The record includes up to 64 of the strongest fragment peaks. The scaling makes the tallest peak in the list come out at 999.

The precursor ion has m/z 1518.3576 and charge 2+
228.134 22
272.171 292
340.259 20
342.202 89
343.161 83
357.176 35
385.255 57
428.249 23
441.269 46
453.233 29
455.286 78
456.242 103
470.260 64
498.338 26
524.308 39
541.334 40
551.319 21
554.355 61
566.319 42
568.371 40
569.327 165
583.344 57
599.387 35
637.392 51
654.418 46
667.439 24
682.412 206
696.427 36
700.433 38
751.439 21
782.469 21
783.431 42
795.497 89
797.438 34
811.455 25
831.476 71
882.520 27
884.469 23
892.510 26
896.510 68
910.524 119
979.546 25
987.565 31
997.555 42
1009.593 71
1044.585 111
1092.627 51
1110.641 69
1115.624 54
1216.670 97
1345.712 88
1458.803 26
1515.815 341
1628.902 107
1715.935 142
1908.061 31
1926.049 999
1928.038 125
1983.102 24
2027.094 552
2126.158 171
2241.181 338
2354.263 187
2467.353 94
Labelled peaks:
ion	m/z
y2 +PR	272.171
y3 +I	385.255
y4 +L	498.338
y5 +T	599.387
y6 +T	700.433
y7 +M	831.476
y9 +GV	987.565
y10 +G	1044.585
y11 +A	1115.624
y12 +T	1216.670
y13 +E	1345.712
y14 +L	1458.803
y15 +G	1515.815
y16 +L	1628.902
y17 +S	1715.935
b2 +VQ	228.134
b3 +D	343.161
b4 +L	456.242
b5 +L	569.327
b6 +L	682.412
b7 +L	795.497
b8 +D	910.524
b9 +V	1009.593
b10 +T	1110.641
y19-H2O	1908.061
b5-H2O	551.319
b8-H2O	892.510
b10-H2O	1092.627
a4	428.249
a5	541.334
a6	654.418
internal LLL	340.259
internal DLL	342.202
internal QDL	357.176
internal LLDV	441.269
internal DLLL	455.286
internal QDLL	470.260
Sequences that fit:
1. VQDLLLLDVTPLSLGLETAGGVMTTLIPR [0.99]
Chemical formula: C136H235N33O42S; Monoisotopic mass: 3034.6988 Da; Matched intensity: 49%; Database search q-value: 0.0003; Taxon: Arabidopsis thaliana; Residues whose order the peaks leave open: V1-Q2, P11-L12, G21-V22, P28-R29

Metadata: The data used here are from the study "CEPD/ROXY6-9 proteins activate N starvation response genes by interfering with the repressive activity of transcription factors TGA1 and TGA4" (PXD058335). This sample is of Arabidopsis thaliana origin. Experimental condition: strain: Col-0; material: root; treatment: biotin 150 µM, 1 h; extract: streptavidin pull-down of biotinylated proteins. The sample was digested using trypsin. The instrument was Q Exactive HF. The peak lists were processed by MaxQuant, which moves fragments of known charge to their 1+ m/z.